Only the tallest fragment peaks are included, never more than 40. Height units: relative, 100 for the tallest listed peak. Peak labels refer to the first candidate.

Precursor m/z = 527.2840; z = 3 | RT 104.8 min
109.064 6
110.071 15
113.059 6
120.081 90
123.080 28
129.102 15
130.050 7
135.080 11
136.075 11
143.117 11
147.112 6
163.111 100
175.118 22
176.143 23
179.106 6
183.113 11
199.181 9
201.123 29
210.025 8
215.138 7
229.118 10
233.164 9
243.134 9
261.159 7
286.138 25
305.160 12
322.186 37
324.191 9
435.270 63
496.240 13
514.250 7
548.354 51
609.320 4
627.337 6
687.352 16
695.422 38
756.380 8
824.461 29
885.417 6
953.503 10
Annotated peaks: 175.118: y1+ | 322.186: y2+ | 435.270: y3+ | 548.354: y4+ | 695.422: y5+ | 824.461: y6+ | 953.503: y7+ | 229.118: b2+ | 514.250: b5+ | 627.337: b6+ | 756.380: b7+ | 885.417: b8+ | 305.160: y2-NH3+ | 324.191: b3-H2O+ | 496.240: b5-H2O+ | 609.320: b6-H2O+ | 201.123: a2+ | 215.138: int. LE-CO | 233.164: int. FL-CO | 243.134: int. LE | 261.159: int. FL | 286.138: int. LGD | 120.081: immonium F
Top hit: EVLGDLEEFLIFR (confident)
Molecular formula: C74H114N16O22
Organism: Homo sapiens
Neutral mass: 1578.830 Da
Order not shown by the fragments: E1-V2, L3-D5

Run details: Source organism: Homo sapiens. Sample details: material: lung tissue; clinical group: adjacent non-malignant lung tissue; method: nanoLC-MS/MS, Q Exactive Plus, data-dependent, label-free. Enzymatic digestion was performed using trypsin. Fragmentation mode: HCD.